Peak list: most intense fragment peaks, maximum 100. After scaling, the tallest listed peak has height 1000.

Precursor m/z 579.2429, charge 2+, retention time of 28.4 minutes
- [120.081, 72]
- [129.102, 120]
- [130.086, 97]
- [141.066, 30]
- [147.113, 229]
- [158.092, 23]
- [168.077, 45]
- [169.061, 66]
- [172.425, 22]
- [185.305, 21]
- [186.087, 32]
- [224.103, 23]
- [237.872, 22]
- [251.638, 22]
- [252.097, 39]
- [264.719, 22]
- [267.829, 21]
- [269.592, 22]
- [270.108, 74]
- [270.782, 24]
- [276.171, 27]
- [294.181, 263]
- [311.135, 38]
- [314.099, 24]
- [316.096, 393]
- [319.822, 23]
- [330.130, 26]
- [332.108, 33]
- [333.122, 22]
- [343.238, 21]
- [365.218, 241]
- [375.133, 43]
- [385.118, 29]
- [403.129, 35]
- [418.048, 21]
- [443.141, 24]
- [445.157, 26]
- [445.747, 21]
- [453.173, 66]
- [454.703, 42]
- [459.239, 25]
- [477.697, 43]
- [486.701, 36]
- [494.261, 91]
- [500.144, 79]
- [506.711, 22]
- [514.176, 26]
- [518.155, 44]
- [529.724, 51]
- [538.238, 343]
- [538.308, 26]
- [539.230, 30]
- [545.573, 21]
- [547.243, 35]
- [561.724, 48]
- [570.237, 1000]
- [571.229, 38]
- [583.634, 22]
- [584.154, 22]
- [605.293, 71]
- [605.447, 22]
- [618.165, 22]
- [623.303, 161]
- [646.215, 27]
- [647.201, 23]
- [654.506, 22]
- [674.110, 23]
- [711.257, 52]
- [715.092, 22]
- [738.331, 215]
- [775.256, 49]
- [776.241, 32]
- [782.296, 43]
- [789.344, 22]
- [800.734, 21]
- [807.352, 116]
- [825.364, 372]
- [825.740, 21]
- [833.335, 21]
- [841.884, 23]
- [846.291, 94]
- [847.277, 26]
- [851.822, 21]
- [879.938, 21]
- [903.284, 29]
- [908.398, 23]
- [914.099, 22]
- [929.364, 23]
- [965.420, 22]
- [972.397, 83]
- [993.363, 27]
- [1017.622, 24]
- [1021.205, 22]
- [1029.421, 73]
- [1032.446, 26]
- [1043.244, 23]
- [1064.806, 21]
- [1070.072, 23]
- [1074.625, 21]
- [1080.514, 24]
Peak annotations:
147.11	y1+
294.18	y2+
365.22	y3+
494.26	y4+
623.30	y5+
738.33	y6+
825.36	y7+
972.40	y8+
486.70	y8++
1029.42	y9+
186.09	b2+
333.12	b3+
129.10	y1-H2O+
130.09	y1-NH3+
276.17	y2-H2O+
605.29	y5-H2O+
807.35	y7-H2O+
908.40	y8-CH4SO+
454.70	y8-CH4SO++
477.70	y8-H2O++
965.42	y9-CH4SO+
168.08	b2-H2O+
169.06	b2-NH3+
316.10	b3-NH3+
403.13	b4-NH3+
518.16	b5-NH3+
646.22	b6-H2O+
647.20	b6-NH3+
775.26	b7-H2O+
776.24	b7-NH3+
846.29	b8-H2O+
847.28	b8-NH3+
993.36	b9-H2O+
158.09	a2+
547.24	precursor-CH4SO++
570.24	precursor-H2O++
314.10	int. SDE-H2O
330.13	int. EEA
332.11	int. SDE
445.16	int. DEEA
120.08	F immonium
Hits:
- QGM(ox)SDEEAFK | 99%
PTMs: oxidation on M3
Monoisotopic mass: 1156.4707 Da
Error: +0.5 ppm
Share of listed intensity explained: 69%
Backbone bonds with an ion: 9 of 9
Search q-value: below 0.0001
Protein: Acetohydroxy-acid reductoisomerase (CHLRE_10g434750v5, A8IAT4)
Taxon: Chlamydomonas reinhardtii
Measured neutral mass: 1156.471 Da
Stretches of unproven order: none

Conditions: Sample organism: Chlamydomonas reinhardtii. The peptides result from digestion with trypsin. Measurements were performed with Orbitrap Fusion as the instrument.